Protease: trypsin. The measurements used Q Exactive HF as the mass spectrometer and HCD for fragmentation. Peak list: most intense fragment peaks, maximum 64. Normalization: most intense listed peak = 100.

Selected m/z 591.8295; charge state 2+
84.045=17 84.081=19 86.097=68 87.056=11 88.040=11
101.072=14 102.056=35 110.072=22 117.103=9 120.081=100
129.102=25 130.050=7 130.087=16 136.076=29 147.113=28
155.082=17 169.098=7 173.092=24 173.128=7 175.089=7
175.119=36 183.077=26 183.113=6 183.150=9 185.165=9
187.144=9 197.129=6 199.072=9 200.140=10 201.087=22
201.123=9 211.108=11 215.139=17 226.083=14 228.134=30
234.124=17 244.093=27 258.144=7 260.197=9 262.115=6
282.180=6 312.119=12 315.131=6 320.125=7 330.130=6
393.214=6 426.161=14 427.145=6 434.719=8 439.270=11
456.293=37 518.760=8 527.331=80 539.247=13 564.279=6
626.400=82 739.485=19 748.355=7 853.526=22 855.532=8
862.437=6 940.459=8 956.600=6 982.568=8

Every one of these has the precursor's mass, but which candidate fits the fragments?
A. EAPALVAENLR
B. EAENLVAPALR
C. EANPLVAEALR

Answer: B, EAENLVAPALR. b and y ions matched in the spectrum: 3 for A, 9 for B and 4 for C.

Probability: 0.99
Annotation:
m/z 626.400: y6
m/z 527.331: y5
m/z 86.097: imm(L/I)
m/z 456.293: y4
m/z 175.119: y1
m/z 102.056: a1
m/z 228.134: int(NL)
m/z 244.093: int(EN)
m/z 183.077: b2-H2O
m/z 173.092: a2
m/z 201.087: b2
m/z 853.526: y8
m/z 739.485: y7
m/z 84.045: imm(E-H2O)
m/z 226.083: int(EN-H2O)
m/z 426.161: b4-H2O
m/z 539.247: b5-H2O
m/z 312.119: b3-H2O
m/z 439.270: y4-NH3
m/z 87.056: imm(N)
m/z 200.140: int(NL-CO)
m/z 982.568: y9
m/z 169.098: int(AP)
m/z 315.131: int(AEN)
m/z 330.130: b3
m/z 427.145: b4-NH3
m/z 282.180: int(PAL)